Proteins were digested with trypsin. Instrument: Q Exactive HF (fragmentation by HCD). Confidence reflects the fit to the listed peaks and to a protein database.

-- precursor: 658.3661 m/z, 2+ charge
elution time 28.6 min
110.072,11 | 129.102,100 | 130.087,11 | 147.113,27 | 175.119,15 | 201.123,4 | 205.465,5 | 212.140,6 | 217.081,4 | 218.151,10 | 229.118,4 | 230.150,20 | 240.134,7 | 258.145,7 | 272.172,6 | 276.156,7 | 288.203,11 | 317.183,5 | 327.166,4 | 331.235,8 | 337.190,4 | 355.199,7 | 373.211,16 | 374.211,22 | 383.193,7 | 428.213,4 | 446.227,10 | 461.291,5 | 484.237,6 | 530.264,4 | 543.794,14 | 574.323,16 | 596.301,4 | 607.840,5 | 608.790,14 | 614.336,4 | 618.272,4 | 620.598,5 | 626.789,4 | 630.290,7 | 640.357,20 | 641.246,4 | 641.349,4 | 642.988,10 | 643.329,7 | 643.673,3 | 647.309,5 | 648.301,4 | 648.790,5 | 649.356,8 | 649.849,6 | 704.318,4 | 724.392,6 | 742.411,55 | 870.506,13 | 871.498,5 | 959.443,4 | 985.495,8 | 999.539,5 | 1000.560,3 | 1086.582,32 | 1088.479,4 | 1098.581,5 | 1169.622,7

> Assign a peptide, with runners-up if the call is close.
{"TKSEKPAGADLAK": "confident"}

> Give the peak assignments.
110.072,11 [?] | 129.102,100 [y1-18] | 130.087,11 [y1-17] | 147.113,27 [y1] | 175.119,15 [?] | 201.123,4 [y2-17] | 205.465,5 [?] | 212.140,6 [b2-18] | 217.081,4 [SE internal] | 218.151,10 [y2] | 229.118,4 [DL internal] | 230.150,20 [b2] | 240.134,7 [EK-18 internal] | 258.145,7 [EK internal] | 272.172,6 [?] | 276.156,7 [?] | 288.203,11 [?] | 317.183,5 [b3] | 327.166,4 [?] | 331.235,8 [y3] | 337.190,4 [EKP-18 internal] | 355.199,7 [EKP internal] | 373.211,16 [?] | 374.211,22 [?] | 383.193,7 [?] | 428.213,4 [b4-18] | 446.227,10 [b4] | 461.291,5 [?] | 484.237,6 [?] | 530.264,4 [?] | 543.794,14 [y11^2+] | 574.323,16 [b5] | 596.301,4 [?] | 607.840,5 [y12^2+] | 608.790,14 [?] | 614.336,4 [?] | 618.272,4 [?] | 620.598,5 [?] | 626.789,4 [?] | 630.290,7 [?] | 640.357,20 [?] | 641.246,4 [?] | 641.349,4 [?] | 642.988,10 [?] | 643.329,7 [?] | 643.673,3 [?] | 647.309,5 [?] | 648.301,4 [?] | 648.790,5 [?] | 649.356,8 [parent-18^2+] | 649.849,6 [parent-17^2+] | 704.318,4 [?] | 724.392,6 [?] | 742.411,55 [b7] | 870.506,13 [y9] | 871.498,5 [?] | 959.443,4 [?] | 985.495,8 [b10] | 999.539,5 [?] | 1000.560,3 [?] | 1086.582,32 [y11] | 1088.479,4 [?] | 1098.581,5 [b11] | 1169.622,7 [b12]

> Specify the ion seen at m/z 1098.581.
You are looking at b11 at m/z 1098.581, which corresponds to the first 11 residues (TKSEKPAGADL), charge 1+.

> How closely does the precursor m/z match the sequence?
Theoretical m/z = 658.3644, thus error = +2.5 ppm.